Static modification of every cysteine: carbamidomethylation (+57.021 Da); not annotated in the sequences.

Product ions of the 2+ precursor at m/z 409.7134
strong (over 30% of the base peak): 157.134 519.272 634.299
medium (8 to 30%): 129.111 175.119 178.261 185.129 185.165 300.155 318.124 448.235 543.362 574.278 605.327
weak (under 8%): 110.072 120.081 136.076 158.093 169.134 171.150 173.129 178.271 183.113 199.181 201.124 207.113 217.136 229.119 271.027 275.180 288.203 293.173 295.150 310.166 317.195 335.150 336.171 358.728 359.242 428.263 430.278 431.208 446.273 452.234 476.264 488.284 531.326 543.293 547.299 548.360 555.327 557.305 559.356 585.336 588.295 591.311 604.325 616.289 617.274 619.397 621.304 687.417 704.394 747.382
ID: ALDALCR
Posterior probability: 99%
Molecular formula: C33H59N11O11S; Theoretical neutral mass: 817.4116 Da; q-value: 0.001; Protein match: Probable hemolysin protein (RHE_CH00749, Q2KC73); Observed mass: 817.412 Da; Order not fixed by the main ion series: none
Interpreted peaks: y1 at 175.119 | y2 at 335.150 | y3 at 448.235 | y4 at 519.272 | y5 at 634.299 | y6 at 747.382 | b2 at 185.129 | b3 at 300.155 | y1-NH3 at 158.093 | y2-NH3 at 318.124 | y3-NH3 at 431.208 | y5-H2O at 616.289 | y5-NH3 at 617.274 | a2 at 157.134 | LD-CO internal at 201.124 | LD internal at 229.119

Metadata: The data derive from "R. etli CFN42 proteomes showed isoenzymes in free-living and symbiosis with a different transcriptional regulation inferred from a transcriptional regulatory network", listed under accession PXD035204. The sample is from Rhizobium etli CFN 42. Digestion: trypsin. How were the spectra acquired? On LTQ, using HCD.